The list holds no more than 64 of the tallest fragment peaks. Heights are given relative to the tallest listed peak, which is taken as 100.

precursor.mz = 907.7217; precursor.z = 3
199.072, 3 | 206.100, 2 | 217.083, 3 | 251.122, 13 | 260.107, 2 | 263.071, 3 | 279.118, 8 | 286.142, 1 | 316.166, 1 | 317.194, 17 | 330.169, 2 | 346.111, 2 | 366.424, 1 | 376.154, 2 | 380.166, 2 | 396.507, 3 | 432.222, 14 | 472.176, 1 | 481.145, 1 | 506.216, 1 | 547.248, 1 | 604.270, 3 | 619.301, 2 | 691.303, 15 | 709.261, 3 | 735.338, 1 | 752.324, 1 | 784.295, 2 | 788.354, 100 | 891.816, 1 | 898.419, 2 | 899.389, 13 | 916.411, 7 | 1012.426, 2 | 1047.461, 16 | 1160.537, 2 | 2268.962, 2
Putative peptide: MFTSGIDLM[Oxidation]DM[Oxidation]ASELMQPSGDDAAR [99%]
Share of listed intensity explained: 90%; Bond coverage: 12 of 24; Protein: Delta(3,5)-Delta(2,4)-dienoyl-CoA isomerase, mitochondrial (Ech1, O35459); Protein positions: 112-136
Annotation:
199.072, 3 (SE-H2O internal) | 206.100, 2 (?) | 217.083, 3 (SE internal) | 251.122, 13 (a2) | 260.107, 2 (MQ internal) | 263.071, 3 (M[Oxidation]D internal) | 279.118, 8 (b2) | 286.142, 1 (GID internal) | 316.166, 1 (?) | 317.194, 17 (y3) | 330.169, 2 (SEL internal) | 346.111, 2 (?) | 366.424, 1 (?) | 376.154, 2 (DLM[Oxidation] internal) | 380.166, 2 (b3) | 396.507, 3 (?) | 432.222, 14 (y4) | 472.176, 1 (?) | 481.145, 1 (M[Oxidation]DM[Oxidation]A internal) | 506.216, 1 (?) | 547.248, 1 (y5) | 604.270, 3 (y6) | 619.301, 2 (b6-H2O) | 691.303, 15 (y7) | 709.261, 3 (?) | 735.338, 1 (?) | 752.324, 1 (b7) | 784.295, 2 (?) | 788.354, 100 (y8) | 891.816, 1 (?) | 898.419, 2 (?) | 899.389, 13 (y9-NH3) | 916.411, 7 (y9) | 1012.426, 2 (?) | 1047.461, 16 (y10) | 1160.537, 2 (y11) | 2268.962, 2 (?)

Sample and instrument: Sample source (organism): Mus musculus. The sample: material: heart mitochondria; extract: digitonin, BN-PAGE gel slices. The enzyme used for digestion was trypsin. Mass spectrometer: Q Exactive. Processing: isotope clusters collapsed and converted to charge 1; other peaks left as measured.